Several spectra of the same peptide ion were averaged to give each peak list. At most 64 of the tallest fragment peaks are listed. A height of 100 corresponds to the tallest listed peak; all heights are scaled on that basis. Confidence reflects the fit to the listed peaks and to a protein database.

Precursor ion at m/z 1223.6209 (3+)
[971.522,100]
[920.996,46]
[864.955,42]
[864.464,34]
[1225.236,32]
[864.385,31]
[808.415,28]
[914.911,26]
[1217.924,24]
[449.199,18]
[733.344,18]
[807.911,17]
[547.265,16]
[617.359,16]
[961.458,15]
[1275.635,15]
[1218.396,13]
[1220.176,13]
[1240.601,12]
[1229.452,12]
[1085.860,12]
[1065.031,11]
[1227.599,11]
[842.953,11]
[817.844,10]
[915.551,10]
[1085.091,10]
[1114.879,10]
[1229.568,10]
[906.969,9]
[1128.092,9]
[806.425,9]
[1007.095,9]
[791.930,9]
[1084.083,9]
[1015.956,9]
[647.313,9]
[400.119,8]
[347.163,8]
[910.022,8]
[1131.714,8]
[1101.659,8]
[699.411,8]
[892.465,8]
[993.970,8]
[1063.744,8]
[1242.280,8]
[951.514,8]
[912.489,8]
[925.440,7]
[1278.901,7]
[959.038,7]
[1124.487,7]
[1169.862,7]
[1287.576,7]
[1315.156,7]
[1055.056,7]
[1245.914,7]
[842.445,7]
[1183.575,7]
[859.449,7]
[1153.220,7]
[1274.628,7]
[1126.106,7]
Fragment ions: 347.163 is internal-FAQ, 547.265 is y5, 617.359 is b5, 733.344 is y6, 807.911 is b15²⁺, 808.415 is b15²⁺ iso1, 864.385 is y15²⁺, 864.464 is b16²⁺, 864.955 is b16²⁺ iso1, 912.489 is b17-NH3²⁺, 914.911 is y16²⁺, 920.996 is b17²⁺, 961.458 is y8, 971.522 is b18²⁺, 1084.083 is b20²⁺, 1217.924 is precursor-NH3³⁺, 1227.599 is b11-H2O, 1287.576 is y10
Shortlist:
1) KDILFAQQTAENIAALLTPQSGAYYDLWVDGEK (highly likely, 90%)
PTMs: none; Molecular formula: C167H254N40O53; Calculated monoisotopic mass: 3667.8410 Da; Explained intensity: 51%; Protein: Sulfite reductase [ferredoxin], chloroplastic (SIR, O23813); Organism: Zea mays; Residues the ladder does not order: K1-F5, A6-A15, P19-Q20, S21-A23, D26-L27, V29-K33

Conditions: The sample originates from Zea mays. MS2 fragmentation method: CID.